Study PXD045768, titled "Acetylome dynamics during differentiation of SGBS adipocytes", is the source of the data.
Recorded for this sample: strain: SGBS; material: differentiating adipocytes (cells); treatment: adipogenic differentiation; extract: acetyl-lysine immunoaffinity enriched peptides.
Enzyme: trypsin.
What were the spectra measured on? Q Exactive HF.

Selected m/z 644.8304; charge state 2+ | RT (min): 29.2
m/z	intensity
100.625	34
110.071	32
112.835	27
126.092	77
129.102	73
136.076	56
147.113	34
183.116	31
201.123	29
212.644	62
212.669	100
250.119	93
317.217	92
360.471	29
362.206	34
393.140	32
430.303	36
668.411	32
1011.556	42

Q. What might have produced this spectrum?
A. NYDVEHTIK(ac)K
Posterior probability: 0.99

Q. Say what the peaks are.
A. [(110.07, "Imm-H"), (126.09, "Imm-K(ac)-NH3"), (129.10, "y1-H2O"), (136.08, "Imm-Y"), (147.11, "y1"), (250.12, "a2"), (317.22, "y2"), (393.14, "b3"), (430.30, "y3"), (668.41, "y5"), (1011.56, "y8")]

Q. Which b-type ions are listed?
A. b3.

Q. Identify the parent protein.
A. Annexin A6 (ANXA6, P08133), residues 571 to 580.